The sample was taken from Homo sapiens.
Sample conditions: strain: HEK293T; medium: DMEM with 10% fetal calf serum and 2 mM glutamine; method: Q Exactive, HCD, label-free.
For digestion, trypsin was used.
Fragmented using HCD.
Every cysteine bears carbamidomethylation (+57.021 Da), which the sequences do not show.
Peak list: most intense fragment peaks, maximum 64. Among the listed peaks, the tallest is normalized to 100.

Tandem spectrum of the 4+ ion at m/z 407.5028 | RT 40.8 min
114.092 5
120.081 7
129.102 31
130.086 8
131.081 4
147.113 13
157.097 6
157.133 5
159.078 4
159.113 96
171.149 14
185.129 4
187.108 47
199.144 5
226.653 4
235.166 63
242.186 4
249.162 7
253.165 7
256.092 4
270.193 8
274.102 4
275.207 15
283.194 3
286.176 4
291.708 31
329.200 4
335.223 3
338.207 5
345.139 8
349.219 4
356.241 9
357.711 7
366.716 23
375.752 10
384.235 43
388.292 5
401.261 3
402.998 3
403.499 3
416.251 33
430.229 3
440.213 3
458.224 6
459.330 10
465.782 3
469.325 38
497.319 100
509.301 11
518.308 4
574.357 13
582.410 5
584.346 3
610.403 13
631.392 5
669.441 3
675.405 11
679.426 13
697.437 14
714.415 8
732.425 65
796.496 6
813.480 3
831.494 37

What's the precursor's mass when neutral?
With 1.00728 as the proton mass, (m/z − 1.00728) × 4 = 1625.982 Da.

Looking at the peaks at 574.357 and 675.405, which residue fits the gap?
Here the gap is 101.048, a match for threonine (T) with its residue mass of 101.048.

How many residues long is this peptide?
15 amino acid residues.

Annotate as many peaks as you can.
147.113 [y1 +K], 275.207 [y2 +K], 388.292 [y3 +L], 459.330 [y4 +A], 574.357 [y5 +D], 675.405 [y6 +T], 338.207 [y6++], 732.425 [y7 +G], 366.716 [y7++], 831.494 [y8 +V], 416.251 [y8++], 465.782 [y9++ +V], 509.301 [y10++ +S], 270.193 [b2 +LR], 384.235 [b3 +N], 497.319 [b4 +I], 249.162 [b4++], 610.403 [b5 +L], 697.437 [b6 +S], 349.219 [b6++], 796.496 [b7 +V], 129.102 [y1-H2O], 130.086 [y1-NH3], 329.200 [y6-H2O++], 714.415 [y7-H2O], 357.711 [y7-H2O++], 813.480 [y8-H2O], 253.165 [b2-NH3], 679.426 [b6-H2O], 356.241 [a3], 469.325 [a4], 582.410 [a5], 669.441 [a6], 402.998 [parent-H2O++++], 131.081 [internal GT-CO], 157.097 [internal VG], 157.133 [internal AL-CO], 159.078 [internal GT], 159.113 [internal SV-CO], 171.149 [internal VV-CO], 185.129 [internal AL], 187.108 [internal SV], 199.144 [internal VV], 242.186 [internal LK], 256.092 [internal GTD-H2O], 274.102 [internal GTD], 286.176 [internal SVV], 345.139 [internal GTDA]

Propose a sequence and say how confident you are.
LRNILSVVGTDALKK
Certainty: 99%

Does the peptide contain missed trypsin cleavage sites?
No cut occurred after R2 and K14, so the count is 2.

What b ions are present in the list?
b2, b3, b4, b5, b6 and b7.